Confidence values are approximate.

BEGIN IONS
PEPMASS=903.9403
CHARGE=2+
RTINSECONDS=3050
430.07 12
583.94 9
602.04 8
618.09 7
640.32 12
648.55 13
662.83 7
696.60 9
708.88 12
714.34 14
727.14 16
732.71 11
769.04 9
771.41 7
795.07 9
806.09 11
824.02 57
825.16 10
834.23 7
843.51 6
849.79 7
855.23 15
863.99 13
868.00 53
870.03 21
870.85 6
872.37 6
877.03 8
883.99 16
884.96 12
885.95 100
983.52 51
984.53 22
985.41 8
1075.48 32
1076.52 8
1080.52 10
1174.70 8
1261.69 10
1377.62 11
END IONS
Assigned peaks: y4 (430.07); y6 +PL (640.32); y7 +S (727.14); y8 +Q (855.23); y10 +GY (1075.48); y11 +V (1174.70); y12 +S (1261.69); b10 (1080.52); b13 +SPL (1377.62); b7-H2O (714.34); b8-H2O (771.41); y10 M+1 (1076.52)
Candidate: ELDTSSVGYQSPLPADK, probability 90%
Modifications: none
Error: -1.3 ppm
Neutral mass: 1805.866 Da
Order not shown by the fragments: E1-S5, G8-Y9, P12-L13, P14-K17

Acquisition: Enzyme: trypsin. Ions fragmented via CID. Expect fragment mass errors of up to 0.5 m/z.